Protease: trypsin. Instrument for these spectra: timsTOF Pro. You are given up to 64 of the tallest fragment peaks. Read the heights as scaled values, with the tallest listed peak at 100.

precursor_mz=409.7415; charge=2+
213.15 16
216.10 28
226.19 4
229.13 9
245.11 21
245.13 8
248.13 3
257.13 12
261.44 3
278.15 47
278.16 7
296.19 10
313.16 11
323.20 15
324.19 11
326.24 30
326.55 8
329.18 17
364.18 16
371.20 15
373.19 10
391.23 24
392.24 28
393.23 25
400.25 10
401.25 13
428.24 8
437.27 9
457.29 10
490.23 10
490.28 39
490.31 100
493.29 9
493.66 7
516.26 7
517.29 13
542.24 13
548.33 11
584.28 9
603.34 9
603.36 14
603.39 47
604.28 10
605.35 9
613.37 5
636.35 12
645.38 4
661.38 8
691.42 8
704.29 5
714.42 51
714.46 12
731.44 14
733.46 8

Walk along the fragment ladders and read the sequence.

Neutral mass 817.468 Da (precursor m/z 409.7415, 2+).

y-ion series, C-terminus onward, starting at 19.018 (water plus a proton):
y2 278.15: +259.13 = perhaps K + M (order unknown)
y3 391.23: +113.08 = L/I
y4 490.31: +99.08 = V
y5 603.39: +113.08 = L/I
y6 731.44: +128.05 = Q
From the final y ion to the full peptide (MH+): 87.04 = S

The b-ion series, read from the N-terminus, with a start of 1.007 (one proton):
b2 216.10: +215.09 = perhaps N + T, or Q + S (order unknown)
b3 329.18: +113.08 = L/I
b4 428.24: +99.06 = V
From: last b ion; to: whole peptide (MH+ - H2O); difference: 372.23 = unidentified residues

Reading, N- to C-terminus: SQLVL[259.13 Da] (unresolved stretches are given as masses). Leu and Ile weigh the same, so both are written L.

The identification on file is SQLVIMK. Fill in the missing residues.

259.13 Da is MK, whose residues add up to 259.135.
Its calculated mass is 817.473 Da, and the precursor gives 817.468.

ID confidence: 98%
Peak assignments: b2 = 216.10; y2 = 278.15; internal LVI = 326.24; b3 = 329.18; y3 = 391.23; a4 = 400.25; b4 = 428.24; y4 = 490.31; y5 = 603.39; y6-NH3 = 714.42; y6 = 731.44